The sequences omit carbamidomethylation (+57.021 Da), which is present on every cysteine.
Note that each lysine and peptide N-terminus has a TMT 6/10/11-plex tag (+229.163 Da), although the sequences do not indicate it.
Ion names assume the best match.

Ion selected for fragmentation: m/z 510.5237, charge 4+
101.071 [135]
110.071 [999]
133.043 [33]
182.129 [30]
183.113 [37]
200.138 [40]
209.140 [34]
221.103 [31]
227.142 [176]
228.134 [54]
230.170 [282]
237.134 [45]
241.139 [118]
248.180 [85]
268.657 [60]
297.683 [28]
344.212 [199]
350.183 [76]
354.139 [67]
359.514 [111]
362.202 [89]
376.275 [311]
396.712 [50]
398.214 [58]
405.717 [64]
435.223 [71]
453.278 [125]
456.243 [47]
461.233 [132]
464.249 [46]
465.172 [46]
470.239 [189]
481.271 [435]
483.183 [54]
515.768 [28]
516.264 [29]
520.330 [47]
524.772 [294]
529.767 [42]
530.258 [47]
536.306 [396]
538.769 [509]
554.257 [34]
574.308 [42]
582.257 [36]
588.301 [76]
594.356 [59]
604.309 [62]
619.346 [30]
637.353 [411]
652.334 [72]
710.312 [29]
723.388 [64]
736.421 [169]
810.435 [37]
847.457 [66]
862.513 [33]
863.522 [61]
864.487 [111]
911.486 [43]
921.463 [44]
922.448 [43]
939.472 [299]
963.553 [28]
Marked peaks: 110.07: imm. H, 538.77: b7++, 481.27: b2, 637.35: y3, 536.31: y2, 376.28: y1, 939.47: b6, 230.17: tag ion, 344.21: b1, 470.24: b6++, 736.42: y4, 101.07: imm. Q, 461.23: b6-H2O++, 453.28: a2, 241.14: b2++, 359.51: b7+++, 864.49: y5, 362.20: b4++, 588.30: b8++, 652.33: b9++, 435.22: b9+++, 354.14: internal-SEH, 847.46: y5-NH3, 405.72: b5++, 268.66: y2++, 594.36: b3, 483.18: internal-ESEH, 228.13: internal-VQ, 396.71: b5-H2O++, 530.26: b7-NH3++, 464.25: b2-NH3, 237.13: internal-HV, 921.46: b6-H2O, 922.45: b6-NH3, 529.77: b7-H2O++, 200.14: internal-VQ-CO, 810.44: b5, 209.14: internal-HV-CO, 133.04: imm. C(cam), 619.35: y3-H2O, 963.55: y6, 297.68: b3++
Candidate sequences:
  NHIESEHVQVTCK 0.99
PTMs: only the fixed ones
Precursor mass error: -0.7 ppm
Bond coverage: 12 of 12
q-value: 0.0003
Precursor neutral mass: 2038.066 Da
Order not shown by the fragments: none

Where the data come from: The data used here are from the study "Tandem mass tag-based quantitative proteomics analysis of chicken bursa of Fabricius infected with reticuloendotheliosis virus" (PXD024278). Taxon: Gallus gallus. Recorded for this sample: strain: specific-pathogen-free chicken; material: bursa of Fabricius; fraction: 8. Protease for the digest: trypsin. Measured on Q Exactive Plus (HCD).